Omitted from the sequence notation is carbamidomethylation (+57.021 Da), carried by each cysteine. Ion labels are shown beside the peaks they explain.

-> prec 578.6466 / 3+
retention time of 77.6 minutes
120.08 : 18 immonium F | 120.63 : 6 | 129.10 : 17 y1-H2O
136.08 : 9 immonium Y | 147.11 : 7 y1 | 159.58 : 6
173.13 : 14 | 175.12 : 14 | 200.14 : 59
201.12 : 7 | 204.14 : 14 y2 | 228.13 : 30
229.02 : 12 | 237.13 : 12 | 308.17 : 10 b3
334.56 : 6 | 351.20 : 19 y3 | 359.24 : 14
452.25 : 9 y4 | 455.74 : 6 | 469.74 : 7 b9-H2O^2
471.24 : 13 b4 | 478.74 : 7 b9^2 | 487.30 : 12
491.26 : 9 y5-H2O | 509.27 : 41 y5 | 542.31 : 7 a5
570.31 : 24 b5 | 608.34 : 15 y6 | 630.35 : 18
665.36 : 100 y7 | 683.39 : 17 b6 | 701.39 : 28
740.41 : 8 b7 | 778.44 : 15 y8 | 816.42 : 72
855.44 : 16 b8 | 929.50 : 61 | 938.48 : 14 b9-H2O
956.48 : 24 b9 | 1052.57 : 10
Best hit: IGHYVLGDTLGVGTFGK - 99%
Molecular formula: C80H124N20O23; Calculated mass: 1732.9148 Da; Explained intensity: 52%; Backbone bonds with an ion: 14 of 16; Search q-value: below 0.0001; Source protein: 5'-AMP-activated protein kinase catalytic subunit alpha-2 (PRKAA2, P54646); Organism: Homo sapiens

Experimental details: The sample was sourced from Homo sapiens. Proteolytic enzyme: trypsin. MS/MS on Orbitrap Eclipse, fragmentation by HCD.